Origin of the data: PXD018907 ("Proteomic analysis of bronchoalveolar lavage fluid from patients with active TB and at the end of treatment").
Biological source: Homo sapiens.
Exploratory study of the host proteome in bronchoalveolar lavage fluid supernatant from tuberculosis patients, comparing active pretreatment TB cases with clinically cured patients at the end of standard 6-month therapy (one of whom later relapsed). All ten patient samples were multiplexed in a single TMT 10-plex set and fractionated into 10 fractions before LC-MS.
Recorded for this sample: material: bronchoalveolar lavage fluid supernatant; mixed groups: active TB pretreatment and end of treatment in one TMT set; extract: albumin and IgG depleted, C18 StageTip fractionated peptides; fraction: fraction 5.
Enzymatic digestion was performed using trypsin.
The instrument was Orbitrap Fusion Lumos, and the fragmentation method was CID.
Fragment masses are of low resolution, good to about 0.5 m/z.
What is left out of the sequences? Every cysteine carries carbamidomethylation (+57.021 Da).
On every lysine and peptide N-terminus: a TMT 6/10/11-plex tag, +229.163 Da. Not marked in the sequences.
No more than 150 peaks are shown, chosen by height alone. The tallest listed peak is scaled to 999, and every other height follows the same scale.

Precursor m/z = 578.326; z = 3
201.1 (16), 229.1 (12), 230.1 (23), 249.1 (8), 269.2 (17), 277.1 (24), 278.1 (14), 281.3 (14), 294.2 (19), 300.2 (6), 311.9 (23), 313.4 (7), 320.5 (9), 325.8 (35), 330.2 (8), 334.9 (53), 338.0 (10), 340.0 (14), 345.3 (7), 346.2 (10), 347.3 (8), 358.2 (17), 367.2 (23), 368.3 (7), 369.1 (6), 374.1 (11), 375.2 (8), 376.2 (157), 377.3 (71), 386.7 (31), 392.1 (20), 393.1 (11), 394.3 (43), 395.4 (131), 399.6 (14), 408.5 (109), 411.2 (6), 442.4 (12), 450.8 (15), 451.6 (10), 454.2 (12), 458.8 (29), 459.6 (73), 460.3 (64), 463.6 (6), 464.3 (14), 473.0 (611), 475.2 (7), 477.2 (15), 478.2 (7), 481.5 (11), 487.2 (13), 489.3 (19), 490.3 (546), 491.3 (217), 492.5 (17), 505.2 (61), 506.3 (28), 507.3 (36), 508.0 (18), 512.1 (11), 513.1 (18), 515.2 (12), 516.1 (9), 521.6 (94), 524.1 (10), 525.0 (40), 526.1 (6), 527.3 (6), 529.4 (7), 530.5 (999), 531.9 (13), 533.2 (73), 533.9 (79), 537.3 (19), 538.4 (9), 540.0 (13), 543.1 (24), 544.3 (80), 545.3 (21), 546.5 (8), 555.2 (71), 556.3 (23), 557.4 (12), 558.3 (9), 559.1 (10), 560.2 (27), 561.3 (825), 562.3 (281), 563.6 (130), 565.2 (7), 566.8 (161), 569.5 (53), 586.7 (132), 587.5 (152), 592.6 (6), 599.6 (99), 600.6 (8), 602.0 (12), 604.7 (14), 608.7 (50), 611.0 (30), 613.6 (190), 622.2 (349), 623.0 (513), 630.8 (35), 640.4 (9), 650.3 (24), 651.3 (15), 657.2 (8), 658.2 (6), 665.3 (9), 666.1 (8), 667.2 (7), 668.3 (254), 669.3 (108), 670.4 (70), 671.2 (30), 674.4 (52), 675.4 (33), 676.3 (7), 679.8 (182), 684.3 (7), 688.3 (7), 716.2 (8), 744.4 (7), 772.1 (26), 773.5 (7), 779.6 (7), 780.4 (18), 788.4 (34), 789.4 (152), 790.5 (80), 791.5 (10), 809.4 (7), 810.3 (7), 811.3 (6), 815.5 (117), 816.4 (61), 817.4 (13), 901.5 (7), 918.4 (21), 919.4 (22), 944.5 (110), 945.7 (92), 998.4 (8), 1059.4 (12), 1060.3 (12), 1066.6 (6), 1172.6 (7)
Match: HSTIFEN[Deamidated]LANK
Estimated probability: 99%
Molecular formula: C72[13C]8H127N17[15N]2O23
Cleavages seen: 9 of 10
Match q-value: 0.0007
From protein: Serotransferrin (TF, P02787)
Location: 226-236
Protein's organism: Homo sapiens
Residues the ladder does not order: S2-T3
Explained peaks: 530.5 b7 2+, 561.3 y3, 473.0 b6 2+, 490.3 y2, 622.2 b9 2+, 562.3 y3 13C, 668.3 b4, 491.3 y2 13C, 613.6 b9-H2O 2+ or b9-NH3 2+, 679.8 b10 2+, 376.2 y1, 789.4 y5, 586.7 b8 2+, 395.4 y5 2+, 815.5 b5, 944.5 b6, 408.5 b5 2+, 669.3 b4 13C, 521.6 b7-H2O 2+ or b7-NH3 2+, 790.5 y5 13C, 544.3 y3-NH3, 533.2 y7 2+, 555.2 b3, 816.4 b5 13C, 674.4 y4, 650.3 b4-H2O, 367.2 b1, 556.3 b3 13C, 918.4 y6, 545.3 y3-NH3 13C, 368.3 b1 13C